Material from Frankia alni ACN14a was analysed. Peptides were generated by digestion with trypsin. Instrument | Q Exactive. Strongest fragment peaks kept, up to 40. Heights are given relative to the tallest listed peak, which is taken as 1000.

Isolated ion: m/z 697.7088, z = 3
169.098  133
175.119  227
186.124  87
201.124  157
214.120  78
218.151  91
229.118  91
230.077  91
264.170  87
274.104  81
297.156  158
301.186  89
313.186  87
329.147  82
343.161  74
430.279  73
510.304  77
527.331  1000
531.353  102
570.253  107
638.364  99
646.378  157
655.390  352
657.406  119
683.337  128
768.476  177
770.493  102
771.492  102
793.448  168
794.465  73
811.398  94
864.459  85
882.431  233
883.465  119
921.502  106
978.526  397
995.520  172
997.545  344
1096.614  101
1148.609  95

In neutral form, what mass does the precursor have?
Applying (m/z − 1.00728) × 3 yields 2090.105 Da.

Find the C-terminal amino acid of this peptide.
The residue is arginine (R).

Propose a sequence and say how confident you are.
TGDPAQLGAALVNDLQPAALR
How sure: 99%
Other candidates: -

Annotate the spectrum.
mz,ion
169.10,internal PA
175.12,y1
186.12,internal VN-CO
201.12,internal DL-CO
214.12,internal VN
229.12,internal DL
230.08,internal ND
264.17,y5++
274.10,b3
297.16,internal PAQ
313.19,internal AQL
329.15,internal VND
343.16,internal NDL
430.28,y4
510.30,y5-NH3
527.33,y5
570.25,b6
638.36,y6-NH3
655.39,y6
683.34,b7
768.48,y7
811.40,b9
882.43,b10
995.52,b11
997.55,y9
1096.61,y10

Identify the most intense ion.
What appears at m/z 527.331 is y5, namely the last 5 residues (PAALR), charge 1+.

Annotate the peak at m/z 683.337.
m/z: 683.337 | Ion: b7 | Description: the first 7 residues (TGDPAQL), charge 1+